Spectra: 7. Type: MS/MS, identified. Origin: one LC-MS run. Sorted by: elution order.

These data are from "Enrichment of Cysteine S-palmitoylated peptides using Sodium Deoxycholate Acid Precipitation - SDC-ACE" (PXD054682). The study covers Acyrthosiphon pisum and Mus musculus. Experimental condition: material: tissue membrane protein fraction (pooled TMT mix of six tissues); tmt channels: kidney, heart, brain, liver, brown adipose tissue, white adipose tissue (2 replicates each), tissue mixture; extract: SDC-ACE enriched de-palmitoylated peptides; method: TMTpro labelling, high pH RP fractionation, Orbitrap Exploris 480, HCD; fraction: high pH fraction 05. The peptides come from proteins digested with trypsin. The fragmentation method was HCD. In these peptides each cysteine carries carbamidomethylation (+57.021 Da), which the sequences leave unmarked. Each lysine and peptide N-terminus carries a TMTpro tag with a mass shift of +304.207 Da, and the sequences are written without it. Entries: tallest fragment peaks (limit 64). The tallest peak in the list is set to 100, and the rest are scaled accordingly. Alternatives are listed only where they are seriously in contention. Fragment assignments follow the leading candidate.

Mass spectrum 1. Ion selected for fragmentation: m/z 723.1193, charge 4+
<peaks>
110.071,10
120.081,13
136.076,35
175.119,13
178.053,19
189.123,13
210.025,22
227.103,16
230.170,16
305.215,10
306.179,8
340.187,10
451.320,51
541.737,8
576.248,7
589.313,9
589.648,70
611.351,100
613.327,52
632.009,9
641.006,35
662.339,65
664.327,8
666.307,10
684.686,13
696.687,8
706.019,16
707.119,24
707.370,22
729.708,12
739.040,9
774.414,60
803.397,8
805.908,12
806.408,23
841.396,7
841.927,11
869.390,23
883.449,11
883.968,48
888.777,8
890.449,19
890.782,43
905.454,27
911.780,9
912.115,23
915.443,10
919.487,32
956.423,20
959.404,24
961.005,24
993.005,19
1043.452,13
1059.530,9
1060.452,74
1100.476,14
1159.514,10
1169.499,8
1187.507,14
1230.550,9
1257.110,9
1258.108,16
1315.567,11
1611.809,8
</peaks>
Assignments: y1 +K 451.32; y2 +C 611.35; y2++ 306.18; y3 +Y 774.41; y4 +M 905.45; b10++ 883.97; b10+++ 589.65; b11++ +A 919.49; b11+++ 613.33; b12++ +M(+15.99) 993.01; b12+++ 662.34; b13+++ +M 706.02; y6-CH4SO 1059.53; prec-CH4SO++++ 707.12; imm(Y) 136.08; whole tag 305.22; prec-CH4SO++++ iso1 707.37
Candidate: RSENKNEGQDAM(+15.99)MYCK - very likely, 90%
Share of listed intensity explained: 47%
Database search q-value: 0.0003
Precursor neutral mass: 2888.448 Da

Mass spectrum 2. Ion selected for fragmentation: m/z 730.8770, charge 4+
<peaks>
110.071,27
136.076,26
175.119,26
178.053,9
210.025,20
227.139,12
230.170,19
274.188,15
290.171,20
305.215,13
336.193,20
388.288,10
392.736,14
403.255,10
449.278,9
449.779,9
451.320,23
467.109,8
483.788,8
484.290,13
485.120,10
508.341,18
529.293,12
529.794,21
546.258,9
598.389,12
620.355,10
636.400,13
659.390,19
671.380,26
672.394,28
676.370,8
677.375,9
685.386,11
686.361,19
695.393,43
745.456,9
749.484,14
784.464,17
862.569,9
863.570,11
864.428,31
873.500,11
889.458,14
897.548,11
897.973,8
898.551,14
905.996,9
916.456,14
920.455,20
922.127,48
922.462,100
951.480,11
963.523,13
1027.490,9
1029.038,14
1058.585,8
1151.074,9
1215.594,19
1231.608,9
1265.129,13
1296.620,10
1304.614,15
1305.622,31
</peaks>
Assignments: y1 +R 175.12; y11++ 897.97; y13++ +YV 1029.04; y13+++ 686.36; y15++ +ED 1151.07; y16++ +E 1215.59; y17++ +V 1265.13; b3 +SVE 620.36; b5 +ED 864.43; b6 +Y 1027.49; y11-NH3++ 889.46; imm(Y) 136.08; whole tag 305.22
Candidate: SVEEDYVTNIRNNCWKER - very likely, 90%
Share of listed intensity explained: 20%
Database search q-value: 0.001
Precursor neutral mass: 2919.479 Da

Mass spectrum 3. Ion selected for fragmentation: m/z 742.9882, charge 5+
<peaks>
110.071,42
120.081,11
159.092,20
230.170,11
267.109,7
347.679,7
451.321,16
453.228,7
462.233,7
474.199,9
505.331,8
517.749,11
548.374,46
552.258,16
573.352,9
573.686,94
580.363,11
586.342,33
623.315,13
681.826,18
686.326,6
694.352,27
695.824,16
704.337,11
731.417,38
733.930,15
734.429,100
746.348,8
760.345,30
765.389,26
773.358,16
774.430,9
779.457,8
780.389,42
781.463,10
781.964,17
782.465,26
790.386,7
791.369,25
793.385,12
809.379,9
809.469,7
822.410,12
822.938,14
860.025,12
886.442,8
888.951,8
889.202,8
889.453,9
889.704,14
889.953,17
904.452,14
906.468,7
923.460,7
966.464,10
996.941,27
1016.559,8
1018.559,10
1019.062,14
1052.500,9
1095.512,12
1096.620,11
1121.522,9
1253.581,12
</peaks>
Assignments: y1 +K 451.32; y2 +P 548.37; y10++ 860.03; y10+++ 573.69; y14++ 1096.62; y14+++ 731.42; y15+++ +E 774.43; b2 +TV 505.33; b4 +CD 780.39; b5 +W 966.46; b6 +E 1095.51; b8 +TG 1253.58; b9++ +H 695.82; b10++ +E 760.35; b14++ 996.94; internal HE 267.11; internal WETG 474.20; imm(H) 110.07; imm(F) 120.08; imm(W) 159.09
Candidate: TVCDWETGHEPFNDPALRGEKDPK - very likely, 90%
Share of listed intensity explained: 42%
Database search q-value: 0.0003
Precursor neutral mass: 3709.905 Da

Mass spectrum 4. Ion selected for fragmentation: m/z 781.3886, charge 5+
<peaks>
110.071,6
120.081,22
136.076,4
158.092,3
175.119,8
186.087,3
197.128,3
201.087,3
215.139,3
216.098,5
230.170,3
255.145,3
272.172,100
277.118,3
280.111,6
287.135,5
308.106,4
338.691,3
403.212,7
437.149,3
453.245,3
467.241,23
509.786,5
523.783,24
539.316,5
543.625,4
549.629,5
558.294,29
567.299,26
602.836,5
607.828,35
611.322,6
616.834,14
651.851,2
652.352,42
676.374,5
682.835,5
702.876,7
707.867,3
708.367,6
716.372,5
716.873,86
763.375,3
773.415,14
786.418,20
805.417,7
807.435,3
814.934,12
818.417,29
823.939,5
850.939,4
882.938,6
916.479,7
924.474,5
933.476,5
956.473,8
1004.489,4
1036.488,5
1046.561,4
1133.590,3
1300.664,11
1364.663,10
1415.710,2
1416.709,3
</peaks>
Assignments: y1 +R 175.12; y2 +P 272.17; y11++ 818.42; y12++ +E 882.94; y13++ +F 956.47; y14++ +C 1036.49; b2 +AY 539.32; b3 +H 676.37; b3++ 338.69; b4 +E 805.42; b4++ 403.21; b5 +Q 933.48; b5++ 467.24; b6 +L 1046.56; b6++ 523.78; b7 +S 1133.59; b7++ 567.30; b8++ +V 616.83; b9++ +A 652.35; b10++ +E 716.87; b11++ +I 773.42; b12++ +T 823.94; b14++ +NA 916.48; y1-NH3 158.09; y2-NH3 255.15; y11-CH4SO++ 786.42; y12-CH4SO++ 850.94; y13-CH4SO++ 924.47; y14-CH4SO++ 1004.49; b7-H2O++ 558.29; b8-H2O++ 607.83; b10-NH3 1415.71; b10-H2O++ 707.87; b10-NH3++ 708.37; b12-H2O++ 814.93; internal NA 186.09; internal IT-H2O 197.13; internal AE 201.09; internal IT 215.14; internal TN 216.10; internal FE 277.12; internal CF-CO 280.11; internal TNA 287.14; internal CF 308.11; internal CFE 437.15; internal VKCD 807.44; imm(H) 110.07; imm(F) 120.08; imm(Y) 136.08; b10-NH3 iso1 1416.71
Candidate: AYHEQLSVAEITNACFEPANQM(+15.99)VKCDPR - near certain, 99%
Share of listed intensity explained: 89%
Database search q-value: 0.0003
Precursor neutral mass: 3901.907 Da

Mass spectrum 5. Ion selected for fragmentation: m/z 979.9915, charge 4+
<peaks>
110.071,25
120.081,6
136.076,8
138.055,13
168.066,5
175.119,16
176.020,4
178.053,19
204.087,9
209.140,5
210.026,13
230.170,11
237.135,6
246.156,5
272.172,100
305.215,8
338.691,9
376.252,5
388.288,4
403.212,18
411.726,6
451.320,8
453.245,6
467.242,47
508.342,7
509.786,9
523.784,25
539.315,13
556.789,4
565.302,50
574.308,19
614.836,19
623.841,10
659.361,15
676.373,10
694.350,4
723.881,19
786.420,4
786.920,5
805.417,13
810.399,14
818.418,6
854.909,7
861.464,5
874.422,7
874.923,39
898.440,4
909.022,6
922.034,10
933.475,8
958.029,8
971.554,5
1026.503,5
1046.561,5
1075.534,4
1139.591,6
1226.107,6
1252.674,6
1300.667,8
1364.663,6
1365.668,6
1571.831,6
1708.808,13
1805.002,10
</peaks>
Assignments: y1 +R 175.12; y2 +P 272.17; y11++ 818.42; b1 +A 376.25; b2 +Y 539.32; b3 +H 676.37; b3++ 338.69; b4 +E 805.42; b4++ 403.21; b5 +Q 933.48; b5++ 467.24; b6 +L 1046.56; b6++ 523.78; b7++ +T 574.31; b8++ +V 623.84; b9++ +A 659.36; b10++ +E 723.88; y11-CH4SO 1571.83; y11-CH4SO++ 786.42; y12-NH3++ 874.42; b7-H2O++ 565.30; b8-H2O++ 614.84; imm(H) 110.07; imm(F) 120.08; imm(Y) 136.08; whole tag 305.22; y11-CH4SO++ iso1 786.92
Candidate: AYHEQLTVAEITNACFEPANQM(+15.99)VKCDPR - very likely, 90%
Share of listed intensity explained: 61%
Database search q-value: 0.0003
Precursor neutral mass: 3915.937 Da

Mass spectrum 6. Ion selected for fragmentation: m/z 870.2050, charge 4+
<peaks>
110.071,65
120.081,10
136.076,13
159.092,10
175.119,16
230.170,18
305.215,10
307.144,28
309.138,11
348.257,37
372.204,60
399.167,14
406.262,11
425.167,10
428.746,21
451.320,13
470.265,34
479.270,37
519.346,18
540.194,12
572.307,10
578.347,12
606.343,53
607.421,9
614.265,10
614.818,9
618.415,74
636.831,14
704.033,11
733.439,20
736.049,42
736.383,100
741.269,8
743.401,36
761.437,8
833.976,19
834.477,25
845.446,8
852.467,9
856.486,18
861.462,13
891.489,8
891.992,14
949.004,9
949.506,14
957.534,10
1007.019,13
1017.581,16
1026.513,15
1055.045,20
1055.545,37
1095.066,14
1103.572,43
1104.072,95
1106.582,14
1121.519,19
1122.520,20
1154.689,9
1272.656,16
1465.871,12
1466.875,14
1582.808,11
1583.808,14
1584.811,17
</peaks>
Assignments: y1 +R 175.12; y2 +K 607.42; y7 1154.69; y10 +PLT 1465.87; y10++ 733.44; y13++ +GGS 833.98; y14++ +D 891.49; y15++ +D 949.00; y17++ +PD 1055.05; y18++ +P 1103.57; y18+++ 736.05; b3 +DSV 606.34; b4 +H 743.40; b4++ 372.20; b5 +L 856.49; b5++ 428.75; b6 +T 957.53; b6++ 479.27; b7++ +W 572.31; b8 +E 1272.66; b8++ 636.83; y18-NH3++ 1095.07; b6-H2O++ 470.27; a3 578.35; internal PPDD 425.17; internal PPDDD 540.19; imm(H) 110.07; imm(Y) 136.08; imm(W) 159.09; whole tag 305.22; y18+++ iso1 736.38; y13++ iso1 834.48; y14++ iso1 891.99; y15++ iso1 949.51; y17++ iso1 1055.55; y18++ iso1 1104.07; y10 iso1 1466.88
Candidate: DSVHLTWEPPDDDGGSPLTGYVVEKR - near certain, 99%
Share of listed intensity explained: 68%
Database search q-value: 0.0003
Precursor neutral mass: 3476.791 Da

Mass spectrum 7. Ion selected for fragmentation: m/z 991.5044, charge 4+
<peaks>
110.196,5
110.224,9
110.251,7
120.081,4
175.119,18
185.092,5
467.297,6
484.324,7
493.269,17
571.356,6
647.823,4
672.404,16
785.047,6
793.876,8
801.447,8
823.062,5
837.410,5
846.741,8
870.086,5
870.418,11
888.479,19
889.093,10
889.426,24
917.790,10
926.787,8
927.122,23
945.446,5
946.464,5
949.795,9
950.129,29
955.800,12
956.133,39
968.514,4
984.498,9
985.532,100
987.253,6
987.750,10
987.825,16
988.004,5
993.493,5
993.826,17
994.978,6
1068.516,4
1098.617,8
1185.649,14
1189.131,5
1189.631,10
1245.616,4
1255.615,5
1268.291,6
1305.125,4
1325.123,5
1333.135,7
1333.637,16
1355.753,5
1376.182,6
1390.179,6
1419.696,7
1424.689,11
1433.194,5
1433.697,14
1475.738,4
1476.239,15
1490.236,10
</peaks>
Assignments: y1 +R 175.12; y4 +PLV 484.32; y5 +S 571.36; y6 +T 672.40; y7 +E 801.45; y8 +S 888.48; y9 +P 985.53; y9++ 493.27; y10 +L 1098.62; y11 +S 1185.65; y13 +GL 1355.75; y22++ 1189.13; b9++ 647.82; b11++ +YE 793.88; b20+++ 870.09; b21++ +G 1333.14; b21+++ 889.09; b22+++ +L 926.79; b23++ +S 1433.19; b23+++ 955.80; b24+++ +L 993.49; y4-NH3 467.30; y9-NH3 968.51; b23-NH3++ 1424.69; prec-NH3++++ 987.25; internal PS 185.09; imm(F) 120.08; b20+++ iso1 870.42; b21+++ iso1 889.43; b22+++ iso1 927.12; b23+++ iso1 956.13; b24+++ iso1 993.83; y22++ iso1 1189.63; b21++ iso1 1333.64; b23++ iso1 1433.70
Candidate: STGLREGCEYEYRVFAENAAGLSLPSETSPLVR - very likely, 90%
Share of listed intensity explained: 68%
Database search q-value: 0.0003
Precursor neutral mass: 3961.988 Da